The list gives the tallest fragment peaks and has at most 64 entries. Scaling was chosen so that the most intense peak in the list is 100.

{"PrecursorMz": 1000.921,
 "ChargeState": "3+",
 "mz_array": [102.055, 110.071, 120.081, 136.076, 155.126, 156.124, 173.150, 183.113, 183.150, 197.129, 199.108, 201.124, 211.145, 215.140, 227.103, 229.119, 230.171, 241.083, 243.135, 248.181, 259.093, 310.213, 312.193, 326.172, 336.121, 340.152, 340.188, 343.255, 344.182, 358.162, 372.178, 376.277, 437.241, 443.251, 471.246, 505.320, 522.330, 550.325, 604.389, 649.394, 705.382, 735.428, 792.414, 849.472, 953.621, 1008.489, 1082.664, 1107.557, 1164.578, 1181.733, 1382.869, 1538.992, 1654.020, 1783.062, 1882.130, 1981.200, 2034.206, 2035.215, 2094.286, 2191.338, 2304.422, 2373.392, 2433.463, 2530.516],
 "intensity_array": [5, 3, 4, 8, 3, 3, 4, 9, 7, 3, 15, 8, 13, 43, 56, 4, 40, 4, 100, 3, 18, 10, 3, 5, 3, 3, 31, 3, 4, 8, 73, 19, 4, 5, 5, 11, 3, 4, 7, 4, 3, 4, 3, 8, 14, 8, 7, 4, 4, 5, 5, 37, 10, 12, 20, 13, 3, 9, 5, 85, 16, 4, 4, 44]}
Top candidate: IEEVPELPLVVEDK(+229.16)VEGYK(+229.16)K(+229.16)
Est. probability: 99%
Modified residues: a TMT 6/10/11-plex tag on K14, a TMT 6/10/11-plex tag on K19 and a TMT 6/10/11-plex tag on K20 | Chemical formula: C130[13C]12H233N26[15N]3O40 | Bond coverage: 16 of 19 | Protein match: Large ribosomal subunit protein uL4 (RPL4, P36578) | Position in protein: 144-163 | Species: Homo sapiens | Measured neutral mass: 2999.741 Da | Order not shown by the fragments: I1-E2, G17-K19
Assignments: {"y1+": 376.277, "y4+": 953.621, "y5+": 1082.664, "y6+": 1181.733, "y7+": 1538.992, "y8+": 1654.020, "y9+": 1783.062, "y10+": 1882.130, "y11+": 1981.200, "y12+": 2094.286, "y13+": 2191.338, "y14+": 2304.422, "y15+": 2433.463, "y16+": 2530.516, "b2+": 243.135, "b3+": 372.178, "b4+": 471.246, "b7-H2O+": 792.414, "a2+": 215.140, "a3+": 344.182, "a4+": 443.251, "internal LP-CO": 183.150, "internal VP": 197.129, "internal PE-CO": 199.108, "internal EV-CO": 201.124, "internal LP": 211.145, "internal PE": 227.103, "internal EV": 229.119, "internal EE-H2O": 241.083, "internal EE": 259.093, "internal PLV": 310.213, "internal EVP": 326.172, "internal EEV-H2O": 340.152, "internal PEL": 340.188, "internal EEV": 358.162, "internal PELP": 437.241, "internal PELPL": 550.325, "internal PELPLV": 649.394, "imm(E)": 102.055, "imm(Y)": 136.076, "whole tag": 230.171}

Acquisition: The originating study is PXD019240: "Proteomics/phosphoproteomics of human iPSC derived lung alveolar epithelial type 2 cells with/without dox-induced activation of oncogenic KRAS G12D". Sample origin: Homo sapiens. Sample details: strain: iPSC line with NKX2-1 GFP and SFTPC tdTomato reporters; material: iPSC-derived alveolar epithelial type 2 cells; genotype: doxycycline-inducible KRAS G12D in AAVS1; extract: whole proteome; tmt mix: doxycycline vs vehicle. For digestion, trypsin was used. Note that the instrument was Q Exactive HF-X. These are deconvoluted peaks, so an ion of higher charge, the precursor included, can appear at its 1+ m/z.